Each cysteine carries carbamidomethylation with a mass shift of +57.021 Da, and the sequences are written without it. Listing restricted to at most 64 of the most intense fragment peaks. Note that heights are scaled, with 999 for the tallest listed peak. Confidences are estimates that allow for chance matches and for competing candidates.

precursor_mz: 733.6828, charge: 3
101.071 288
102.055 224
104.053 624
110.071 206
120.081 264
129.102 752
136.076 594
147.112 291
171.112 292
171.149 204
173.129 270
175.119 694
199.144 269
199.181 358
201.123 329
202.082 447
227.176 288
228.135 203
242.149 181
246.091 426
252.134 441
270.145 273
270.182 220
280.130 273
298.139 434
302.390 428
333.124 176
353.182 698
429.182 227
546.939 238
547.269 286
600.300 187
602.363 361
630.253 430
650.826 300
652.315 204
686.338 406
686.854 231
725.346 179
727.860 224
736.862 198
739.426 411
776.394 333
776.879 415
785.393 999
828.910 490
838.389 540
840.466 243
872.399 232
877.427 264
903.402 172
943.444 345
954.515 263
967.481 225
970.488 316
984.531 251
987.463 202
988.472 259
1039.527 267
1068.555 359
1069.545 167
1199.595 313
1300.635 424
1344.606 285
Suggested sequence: [-17.0265]-QSVMNSPTATMNNTHSNILR
Match confidence: 0.99
PTMs: cyclisation to pyroglutamate on the N-terminus
Elemental formula: C89H147N29O32S2
Monoisotopic mass: 2198.0208 Da
Matched intensity: 55%
Backbone bonds with an ion: 14 of 19
Order not shown by the fragments: Q1-V3, S16-L19
Explained peaks:
* 101.071 = imm. Q
* 104.053 = imm. M
* 110.071 = imm. H
* 175.119 = y1
* 199.181 = int. IL-CO
* 202.082 = int. NS
* 227.176 = int. IL
* 228.135 = int. NI
* 246.091 = int. MN
* 270.145 = a3
* 280.130 = b3-H2O
* 298.139 = b3
* 333.124 = int. MNS
* 429.182 = b4
* 600.300 = y10^2
* 602.363 = y5
* 630.253 = b6
* 650.826 = y11^2
* 686.338 = y12^2
* 727.860 = y13-H2O^2
* 736.862 = y13^2
* 739.426 = y6
* 776.394 = y14-H2O^2
* 776.879 = y14-NH3^2
* 785.393 = y14^2
* 828.910 = y15^2
* 840.466 = y7
* 877.427 = y16-NH3^2
* 954.515 = y8
* 1068.555 = y9
* 1069.545 = y9 13C
* 1199.595 = y10
* 1300.635 = y11

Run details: The study covers Mus musculus and Rattus norvegicus. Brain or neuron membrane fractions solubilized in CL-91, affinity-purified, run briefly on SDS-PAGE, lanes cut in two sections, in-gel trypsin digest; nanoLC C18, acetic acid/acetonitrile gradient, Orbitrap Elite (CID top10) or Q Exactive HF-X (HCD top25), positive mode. Protease for the digest: trypsin. Spectra were acquired by HCD fragmentation.